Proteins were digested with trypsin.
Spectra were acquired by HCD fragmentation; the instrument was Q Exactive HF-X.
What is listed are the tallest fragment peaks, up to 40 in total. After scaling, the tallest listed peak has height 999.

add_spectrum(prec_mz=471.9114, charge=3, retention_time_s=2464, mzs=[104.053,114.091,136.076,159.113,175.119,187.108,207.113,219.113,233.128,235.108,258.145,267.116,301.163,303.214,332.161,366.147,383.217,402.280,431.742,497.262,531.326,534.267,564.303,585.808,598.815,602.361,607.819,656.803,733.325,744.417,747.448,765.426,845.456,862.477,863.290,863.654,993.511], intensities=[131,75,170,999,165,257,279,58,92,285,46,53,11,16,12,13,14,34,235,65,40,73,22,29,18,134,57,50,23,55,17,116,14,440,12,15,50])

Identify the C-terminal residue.
Residue: arginine (R).

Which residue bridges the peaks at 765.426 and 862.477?
The peaks are 97.051 apart, matching proline (P) with residue mass 97.053.

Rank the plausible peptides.
SVAYMPYAEVKR
Confidence: 0.99
Other possibilities: n/a

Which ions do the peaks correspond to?
mz,ion
104.053,immonium M
136.076,immonium Y
159.113,a2
175.119,y1
187.108,b2
207.113,int(AY-CO)
235.108,int(AY)
258.145,b3
303.214,y2
332.161,int(PYA)
366.147,int(AYM)
383.217,y6++
402.280,y3
431.742,y7++
497.262,y8++
531.326,y4
602.361,y5
765.426,y6
845.456,y7-NH3
862.477,y7
993.511,y8

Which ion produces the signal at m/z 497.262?
You are looking at y8++ at m/z 497.262, which corresponds to the last 8 residues (MPYAEVKR), charge 2+.